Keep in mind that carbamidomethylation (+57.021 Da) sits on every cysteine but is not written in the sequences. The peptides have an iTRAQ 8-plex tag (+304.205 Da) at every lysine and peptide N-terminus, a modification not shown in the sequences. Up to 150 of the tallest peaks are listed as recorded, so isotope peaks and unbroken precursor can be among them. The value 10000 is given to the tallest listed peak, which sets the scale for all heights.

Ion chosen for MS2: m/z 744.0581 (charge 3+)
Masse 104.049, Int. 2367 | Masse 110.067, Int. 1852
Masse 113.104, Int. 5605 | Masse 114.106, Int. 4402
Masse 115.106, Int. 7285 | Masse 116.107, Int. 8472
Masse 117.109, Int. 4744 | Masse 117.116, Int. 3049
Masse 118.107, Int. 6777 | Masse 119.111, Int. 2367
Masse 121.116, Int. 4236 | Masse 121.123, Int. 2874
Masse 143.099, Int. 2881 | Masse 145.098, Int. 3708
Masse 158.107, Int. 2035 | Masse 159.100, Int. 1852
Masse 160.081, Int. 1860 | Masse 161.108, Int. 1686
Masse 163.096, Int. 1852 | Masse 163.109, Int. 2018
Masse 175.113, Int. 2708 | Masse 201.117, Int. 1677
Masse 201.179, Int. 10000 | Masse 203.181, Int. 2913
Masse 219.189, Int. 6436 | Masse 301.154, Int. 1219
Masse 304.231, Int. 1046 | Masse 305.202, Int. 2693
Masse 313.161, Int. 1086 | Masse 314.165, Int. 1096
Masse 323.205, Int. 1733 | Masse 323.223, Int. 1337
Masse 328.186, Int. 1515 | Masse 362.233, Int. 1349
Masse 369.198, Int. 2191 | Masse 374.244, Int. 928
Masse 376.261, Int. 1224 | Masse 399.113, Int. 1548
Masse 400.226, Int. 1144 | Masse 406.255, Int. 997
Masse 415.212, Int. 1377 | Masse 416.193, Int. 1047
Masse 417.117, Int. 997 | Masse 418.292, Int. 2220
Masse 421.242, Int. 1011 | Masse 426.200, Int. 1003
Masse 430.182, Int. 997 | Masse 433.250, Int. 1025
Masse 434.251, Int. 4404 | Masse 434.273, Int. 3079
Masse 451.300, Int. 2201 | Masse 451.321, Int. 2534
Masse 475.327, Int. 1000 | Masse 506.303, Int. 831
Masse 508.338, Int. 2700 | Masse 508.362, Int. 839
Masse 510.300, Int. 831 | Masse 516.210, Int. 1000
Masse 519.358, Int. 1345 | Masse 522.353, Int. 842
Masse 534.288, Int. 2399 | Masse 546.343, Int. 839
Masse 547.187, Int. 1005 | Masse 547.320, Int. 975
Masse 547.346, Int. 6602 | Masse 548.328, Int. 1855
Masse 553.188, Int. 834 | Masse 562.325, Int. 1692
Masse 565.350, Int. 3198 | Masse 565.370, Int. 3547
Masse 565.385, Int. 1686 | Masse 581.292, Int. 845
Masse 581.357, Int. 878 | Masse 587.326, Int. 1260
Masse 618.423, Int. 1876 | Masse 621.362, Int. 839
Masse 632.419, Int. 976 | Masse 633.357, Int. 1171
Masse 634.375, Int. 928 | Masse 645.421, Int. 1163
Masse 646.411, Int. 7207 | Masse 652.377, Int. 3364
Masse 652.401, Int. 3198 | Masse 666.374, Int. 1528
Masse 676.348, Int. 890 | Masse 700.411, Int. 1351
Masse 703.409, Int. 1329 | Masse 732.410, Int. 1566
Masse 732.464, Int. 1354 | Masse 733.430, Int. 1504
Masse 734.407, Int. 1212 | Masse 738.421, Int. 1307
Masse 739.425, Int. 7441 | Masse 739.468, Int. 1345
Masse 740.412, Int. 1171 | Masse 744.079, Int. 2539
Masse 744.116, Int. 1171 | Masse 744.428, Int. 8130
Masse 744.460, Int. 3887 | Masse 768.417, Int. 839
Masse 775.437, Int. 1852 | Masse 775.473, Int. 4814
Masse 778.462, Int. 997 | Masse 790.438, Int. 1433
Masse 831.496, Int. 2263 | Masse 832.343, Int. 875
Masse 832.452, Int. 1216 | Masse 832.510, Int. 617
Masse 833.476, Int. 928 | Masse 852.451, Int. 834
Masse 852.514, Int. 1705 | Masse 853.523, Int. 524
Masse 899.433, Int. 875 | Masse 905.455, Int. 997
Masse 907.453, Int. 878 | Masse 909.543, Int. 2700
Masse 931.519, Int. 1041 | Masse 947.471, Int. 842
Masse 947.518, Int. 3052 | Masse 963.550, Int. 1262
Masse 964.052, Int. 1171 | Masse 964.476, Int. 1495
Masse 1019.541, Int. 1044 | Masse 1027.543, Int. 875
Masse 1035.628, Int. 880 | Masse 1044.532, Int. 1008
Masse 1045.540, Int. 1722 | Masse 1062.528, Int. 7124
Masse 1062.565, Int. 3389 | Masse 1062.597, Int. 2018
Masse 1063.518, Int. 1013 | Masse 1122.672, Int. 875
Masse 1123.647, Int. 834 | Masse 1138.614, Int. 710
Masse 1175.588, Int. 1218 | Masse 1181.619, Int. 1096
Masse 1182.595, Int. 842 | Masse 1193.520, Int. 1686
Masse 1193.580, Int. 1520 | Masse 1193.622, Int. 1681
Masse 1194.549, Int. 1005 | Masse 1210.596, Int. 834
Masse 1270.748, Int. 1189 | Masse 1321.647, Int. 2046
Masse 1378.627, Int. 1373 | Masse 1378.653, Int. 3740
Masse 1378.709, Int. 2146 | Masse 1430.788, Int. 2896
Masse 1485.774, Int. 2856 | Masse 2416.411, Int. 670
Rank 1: ELVEGN(deam)DMQGLSSGGK
Confidence: fairly high
Alternative assignments: none close
PTMs: deamidation on N6
Chemical formula: C79[13C]14H156N24[15N]2O34S
Protein match: Acyl-CoA dehydrogenase IBR3 (Ahy_Scaffold6g108257, A0A444WQ05)
Position in protein: 390-405
Organism: Arachis hypogaea
Measured neutral mass: 2229.152 Da
Residues whose order the peaks leave open: G5-N6
Ions assigned: 113.104: reporter, 114.106: reporter, 115.106: reporter, 116.107: reporter, 117.109: reporter, 117.116: reporter, 118.107: reporter, 119.111: reporter, 121.116: reporter, 121.123: reporter, 406.255: a1+, 434.251: b1+, 451.321: y1+, 508.338: y2+, 510.300: y8-H2O++, 519.358: a2+, 547.346: b2+, 548.328: y3-NH3+, 565.370: y3+, 618.423: a3+, 634.375: y4-H2O+, 646.411: b3+, 652.401: y4+, 739.425: y5+, 775.437: b4+, 852.514: y6+, 853.523: y6+ isotope, 909.543: y7+, 947.518: b6+, 1044.532: b7-H2O+, 1062.528: b7+, 1193.580: b8+, 1321.647: b9+, 1378.653: b10+

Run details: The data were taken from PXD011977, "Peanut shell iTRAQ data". Biological source: Arachis hypogaea. Conditions of this sample: run type: fraction series; material: shell; extract: high-pH reversed-phase peptide fraction; itraq channels: mixed treatment conditions. Proteins were digested with trypsin. Instrument of acquisition: TripleTOF 5600.